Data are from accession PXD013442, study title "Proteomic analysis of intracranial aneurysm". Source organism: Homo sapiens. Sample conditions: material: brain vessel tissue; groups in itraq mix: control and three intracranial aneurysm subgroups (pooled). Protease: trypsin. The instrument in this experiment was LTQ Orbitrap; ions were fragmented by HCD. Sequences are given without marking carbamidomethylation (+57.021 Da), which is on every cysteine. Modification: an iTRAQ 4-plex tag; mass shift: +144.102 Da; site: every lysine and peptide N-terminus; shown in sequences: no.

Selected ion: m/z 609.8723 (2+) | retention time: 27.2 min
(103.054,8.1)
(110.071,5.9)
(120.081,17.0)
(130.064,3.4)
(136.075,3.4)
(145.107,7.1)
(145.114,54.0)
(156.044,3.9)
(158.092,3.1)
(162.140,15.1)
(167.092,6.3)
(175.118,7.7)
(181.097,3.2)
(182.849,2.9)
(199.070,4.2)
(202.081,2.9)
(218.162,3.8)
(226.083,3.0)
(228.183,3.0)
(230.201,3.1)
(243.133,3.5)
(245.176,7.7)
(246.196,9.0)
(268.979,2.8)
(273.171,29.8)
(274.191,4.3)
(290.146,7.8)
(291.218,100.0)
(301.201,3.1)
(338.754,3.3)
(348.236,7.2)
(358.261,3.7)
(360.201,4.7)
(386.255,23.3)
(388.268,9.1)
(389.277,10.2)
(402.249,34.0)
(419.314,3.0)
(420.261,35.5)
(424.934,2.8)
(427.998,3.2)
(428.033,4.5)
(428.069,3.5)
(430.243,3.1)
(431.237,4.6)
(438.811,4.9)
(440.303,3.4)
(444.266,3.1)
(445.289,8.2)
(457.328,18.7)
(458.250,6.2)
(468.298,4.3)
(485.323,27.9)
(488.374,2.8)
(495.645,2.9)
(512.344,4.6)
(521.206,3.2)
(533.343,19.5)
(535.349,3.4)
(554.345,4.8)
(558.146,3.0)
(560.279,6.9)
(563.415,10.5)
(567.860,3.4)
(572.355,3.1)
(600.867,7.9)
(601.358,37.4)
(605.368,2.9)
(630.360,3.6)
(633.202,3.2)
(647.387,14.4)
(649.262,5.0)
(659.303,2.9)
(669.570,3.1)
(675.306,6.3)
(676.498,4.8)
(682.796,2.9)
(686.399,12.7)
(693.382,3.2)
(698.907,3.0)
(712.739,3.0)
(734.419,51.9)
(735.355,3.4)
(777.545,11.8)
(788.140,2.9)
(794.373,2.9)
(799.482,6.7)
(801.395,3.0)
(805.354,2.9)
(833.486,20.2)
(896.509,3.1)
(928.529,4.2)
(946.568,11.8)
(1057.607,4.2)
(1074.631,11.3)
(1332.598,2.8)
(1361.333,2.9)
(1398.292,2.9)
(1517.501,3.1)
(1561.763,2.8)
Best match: QLVSNLEK
Confidence: almost certain, 99%
Modified residues: only the fixed ones; Molecular formula: C48[13C]6H95N13[15N]2O16; Theoretical neutral mass: 1217.7223 Da; Error: +6.3 ppm; Share of listed intensity explained: 55%; Bonds covered: 7 of 7; Source protein: Myosin-11 (MYH11, P35749); Location: 1441-1448; Precursor neutral mass: 1217.730 Da; Residues whose order the peaks leave open: none
Fragment ions: 202.081: int(SN), 243.133: int(LE), 245.176: a1, 273.171: b1, 274.191: y1-NH3, 291.218: y1, 358.261: a2, 386.255: b2, 402.249: y2-H2O, 420.261: y2, 457.328: a3, 468.298: b3-NH3, 485.323: b3, 533.343: y3, 554.345: b4-H2O, 572.355: b4, 600.867: parent-H2O 2+, 601.358: parent-NH3 2+, 630.360: y4-NH3, 647.387: y4, 686.399: b5, 734.419: y5, 799.482: b6, 833.486: y6, 928.529: b7, 946.568: y7